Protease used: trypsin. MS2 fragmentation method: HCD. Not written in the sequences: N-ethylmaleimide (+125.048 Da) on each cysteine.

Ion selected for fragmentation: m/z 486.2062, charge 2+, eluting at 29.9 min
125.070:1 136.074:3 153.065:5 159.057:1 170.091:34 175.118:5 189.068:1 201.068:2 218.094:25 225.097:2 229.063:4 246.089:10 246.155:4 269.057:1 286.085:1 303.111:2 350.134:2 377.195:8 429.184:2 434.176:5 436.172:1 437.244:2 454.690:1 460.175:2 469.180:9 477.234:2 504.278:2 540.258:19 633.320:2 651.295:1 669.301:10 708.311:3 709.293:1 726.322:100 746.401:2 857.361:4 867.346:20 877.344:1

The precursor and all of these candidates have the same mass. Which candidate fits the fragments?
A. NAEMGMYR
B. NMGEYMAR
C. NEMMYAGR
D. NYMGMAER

NMGEYMAR, candidate B. Ion matches (b and y): 3 for A, 10 for B, 3 for C and 3 for D.

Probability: 99%
Annotation: 136.074 Y immonium | 175.118 y(1) | 189.068 internal MG | 218.094 a(2) | 229.063 b(2)-NH3 | 246.089 b(2) | 246.155 y(2) | 286.085 b(3)-NH3 | 303.111 b(3) | 350.134 internal GEY | 377.195 y(3) | 429.184 y(7)(2+) | 540.258 y(4) | 651.295 y(5)-H2O | 669.301 y(5) | 708.311 y(6)-H2O | 709.293 y(6)-NH3 | 726.322 y(6) | 857.361 y(7)